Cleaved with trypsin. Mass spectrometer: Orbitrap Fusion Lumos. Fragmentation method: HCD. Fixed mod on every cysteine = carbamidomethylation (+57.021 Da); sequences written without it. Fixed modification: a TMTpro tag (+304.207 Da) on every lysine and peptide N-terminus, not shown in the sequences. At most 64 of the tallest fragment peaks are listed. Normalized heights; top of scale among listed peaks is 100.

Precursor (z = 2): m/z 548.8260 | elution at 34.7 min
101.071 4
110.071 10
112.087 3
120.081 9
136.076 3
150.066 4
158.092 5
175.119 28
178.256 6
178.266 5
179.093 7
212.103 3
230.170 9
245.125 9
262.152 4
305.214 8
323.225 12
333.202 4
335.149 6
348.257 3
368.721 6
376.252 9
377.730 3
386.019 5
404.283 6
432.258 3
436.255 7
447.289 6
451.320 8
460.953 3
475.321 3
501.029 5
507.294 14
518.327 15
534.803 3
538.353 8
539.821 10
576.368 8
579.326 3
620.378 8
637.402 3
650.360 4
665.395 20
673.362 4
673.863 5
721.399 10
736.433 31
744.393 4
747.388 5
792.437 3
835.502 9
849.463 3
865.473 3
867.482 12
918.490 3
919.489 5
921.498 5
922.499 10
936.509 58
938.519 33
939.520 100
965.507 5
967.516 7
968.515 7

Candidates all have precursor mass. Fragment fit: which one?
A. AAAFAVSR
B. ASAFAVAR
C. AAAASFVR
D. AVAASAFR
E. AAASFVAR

Best fit: A
Match counts for b and y ions: 12 for A, 3 for B, 7 for C, 4 for D and 7 for E.

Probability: 0.99
Fragment ions:
| m/z | ion |
|---|---|
| 175.119 | y1 |
| 262.152 | y2 |
| 432.258 | y4 |
| 579.326 | y5 |
| 650.360 | y6 |
| 721.399 | y7 |
| 376.252 | b1 |
| 447.289 | b2 |
| 518.327 | b3 |
| 665.395 | b4 |
| 736.433 | b5 |
| 835.502 | b6 |
| 158.092 | y1-NH3 |
| 245.125 | y2-NH3 |
| 348.257 | a1 |
| 637.402 | a4 |
| 539.821 | p-H2O^2+ |
| 112.087 | imm R-NH3 |
| 120.081 | imm F |
| 305.214 | cleaved tag |